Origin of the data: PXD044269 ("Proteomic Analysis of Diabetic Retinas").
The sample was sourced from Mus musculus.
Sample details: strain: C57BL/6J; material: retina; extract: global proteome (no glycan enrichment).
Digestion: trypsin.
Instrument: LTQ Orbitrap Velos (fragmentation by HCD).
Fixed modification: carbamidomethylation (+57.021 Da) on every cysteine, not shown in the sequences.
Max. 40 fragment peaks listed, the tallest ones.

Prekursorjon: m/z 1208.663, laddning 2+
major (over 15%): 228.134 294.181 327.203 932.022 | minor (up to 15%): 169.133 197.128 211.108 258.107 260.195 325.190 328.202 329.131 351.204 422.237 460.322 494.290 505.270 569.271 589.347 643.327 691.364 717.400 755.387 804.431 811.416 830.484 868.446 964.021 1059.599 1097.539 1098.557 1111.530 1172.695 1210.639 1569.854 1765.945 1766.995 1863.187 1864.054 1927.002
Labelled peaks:
260.20 y2
460.32 y4
589.35 y5
717.40 y6
830.48 y7
1059.60 y9
1172.70 y10
964.02 y18++
228.13 b2
327.20 b3
932.02 y18-CH4SO++
211.11 b2-NH3
169.13 internal-PV-CO
197.13 internal-PV
258.11 internal-QE
294.18 internal-PPV
422.24 internal-PPVGA
569.27 internal-PPVGAM[Oxidation]
Likeliest peptide: VQVYPPVGAM[Oxidation]SVLTQLQESLLK (fairly high)
Molecular formula: C109H182N26O33S | Calculated mass: 2415.3083 Da | Bonds covered: 10 of 21 | Organism: Mus musculus | Precursor neutral mass: 2415.311 Da